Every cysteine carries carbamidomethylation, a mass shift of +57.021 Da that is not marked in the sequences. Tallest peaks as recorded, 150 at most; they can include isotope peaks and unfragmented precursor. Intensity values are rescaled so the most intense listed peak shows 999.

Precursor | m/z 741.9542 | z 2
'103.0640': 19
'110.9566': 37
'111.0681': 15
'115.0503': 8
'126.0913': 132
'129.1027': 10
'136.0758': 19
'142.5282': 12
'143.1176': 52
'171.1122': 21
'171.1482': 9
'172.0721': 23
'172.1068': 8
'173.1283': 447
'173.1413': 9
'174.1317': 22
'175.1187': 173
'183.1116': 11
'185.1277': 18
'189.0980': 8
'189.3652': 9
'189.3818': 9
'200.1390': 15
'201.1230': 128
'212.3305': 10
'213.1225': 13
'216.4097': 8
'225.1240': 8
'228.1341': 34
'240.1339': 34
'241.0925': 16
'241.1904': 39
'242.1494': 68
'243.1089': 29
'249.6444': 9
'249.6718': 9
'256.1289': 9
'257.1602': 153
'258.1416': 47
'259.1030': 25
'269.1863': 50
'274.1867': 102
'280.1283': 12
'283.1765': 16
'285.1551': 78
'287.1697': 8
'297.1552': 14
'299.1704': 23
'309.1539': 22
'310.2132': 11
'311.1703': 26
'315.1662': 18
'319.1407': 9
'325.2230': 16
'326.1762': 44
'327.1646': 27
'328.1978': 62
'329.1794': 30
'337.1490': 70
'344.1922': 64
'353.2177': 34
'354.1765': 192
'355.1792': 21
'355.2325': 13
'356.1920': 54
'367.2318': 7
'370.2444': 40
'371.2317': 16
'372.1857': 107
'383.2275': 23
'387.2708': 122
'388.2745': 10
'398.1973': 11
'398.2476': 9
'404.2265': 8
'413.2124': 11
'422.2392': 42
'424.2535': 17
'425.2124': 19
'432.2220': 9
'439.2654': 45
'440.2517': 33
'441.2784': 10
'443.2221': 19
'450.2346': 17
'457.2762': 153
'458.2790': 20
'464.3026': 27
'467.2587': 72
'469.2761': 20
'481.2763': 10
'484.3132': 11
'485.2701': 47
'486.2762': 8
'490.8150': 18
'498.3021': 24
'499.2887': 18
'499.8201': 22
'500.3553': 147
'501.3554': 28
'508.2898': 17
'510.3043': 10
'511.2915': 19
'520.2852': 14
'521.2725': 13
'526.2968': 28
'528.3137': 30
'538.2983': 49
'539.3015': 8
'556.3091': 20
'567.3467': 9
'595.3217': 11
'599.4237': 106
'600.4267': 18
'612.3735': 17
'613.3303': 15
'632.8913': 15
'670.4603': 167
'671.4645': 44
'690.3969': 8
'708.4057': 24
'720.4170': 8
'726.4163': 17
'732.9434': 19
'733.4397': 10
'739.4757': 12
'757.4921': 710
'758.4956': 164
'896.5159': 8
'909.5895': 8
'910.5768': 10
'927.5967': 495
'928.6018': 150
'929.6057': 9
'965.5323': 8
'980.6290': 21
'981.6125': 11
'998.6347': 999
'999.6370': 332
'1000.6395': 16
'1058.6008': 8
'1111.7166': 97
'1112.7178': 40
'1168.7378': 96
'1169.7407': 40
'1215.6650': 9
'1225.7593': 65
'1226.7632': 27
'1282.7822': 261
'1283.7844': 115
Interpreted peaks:
175.1187 → y1
274.1867 → y2
387.2708 → y3
500.3553 → y4
599.4237 → y5
670.4603 → y6
757.4921 → y7
927.5967 → y8
464.3026 → y8^2+
998.6347 → y9
499.8201 → y9^2+
1111.7166 → y10
1168.7378 → y11
1225.7593 → y12
1282.7822 → y13
201.1230 → b2
258.1416 → b3
315.1662 → b4
372.1857 → b5
485.2701 → b6
556.3091 → b7
726.4163 → b8
257.1602 → y2-NH3
370.2444 → y3-NH3
739.4757 → y7-H2O
909.5895 → y8-H2O
910.5768 → y8-NH3
980.6290 → y9-H2O
981.6125 → y9-NH3
490.8150 → y9-H2O^2+
632.8913 → y13-H2O^2+
183.1116 → b2-H2O
240.1339 → b3-H2O
297.1552 → b4-H2O
354.1765 → b5-H2O
467.2587 → b6-H2O
538.2983 → b7-H2O
708.4057 → b8-H2O
965.5323 → b11-H2O
173.1283 → a2
287.1697 → a4
344.1922 → a5
457.2762 → a6
528.3137 → a7
732.9434 → prec-H2O^2+
115.0503 → int. GG
171.1122 → int. LG
172.0721 → int. GGG
185.1277 → int. IA
228.1341 → int. LGG
242.1494 → int. AK(ac)
285.1551 → int. LGGG
299.1704 → int. GGIA
311.1703 → int. AK(ac)S-H2O
329.1794 → int. AK(ac)S
355.2325 → int. IAK(ac)
126.0913 → imm K(ac)-NH3
143.1176 → imm K(ac)
174.1317 → a2 iso1
355.1792 → b5-H2O iso1
388.2745 → y3 iso1
458.2790 → a6 iso1
486.2762 → b6 iso1
501.3554 → y4 iso1
539.3015 → b7-H2O iso1
600.4267 → y5 iso1
671.4645 → y6 iso1
733.4397 → prec-H2O^2+ iso1
758.4956 → y7 iso1
928.6018 → y8 iso1
929.6057 → y8 iso2
999.6370 → y9 iso1
1000.6395 → y9 iso2
1112.7178 → y10 iso1
1169.7407 → y11 iso1
1226.7632 → y12 iso1
1283.7844 → y13 iso1
Plausible peptides:
1. SLGGGIAK(ac)SAVLLVR	99%
Modifications: acetylation on K8
Formula: C66H119N19O19
Monoisotopic mass: 1481.8930 Da
Share of listed intensity explained: 84%
Cleavages seen: 13 of 14
Measured neutral mass: 1481.894 Da
Residues whose order the peaks leave open: S1-L2

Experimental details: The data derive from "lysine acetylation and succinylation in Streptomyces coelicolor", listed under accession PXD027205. Source species: Streptomyces coelicolor. Recorded for this sample: strain: M145; material: mycelium cells; medium: TSB with 50 mM glucose; time: log phase, 2 days. The digesting enzyme was trypsin. Mass spectrometer Q Exactive HF-X, fragmentation HCD.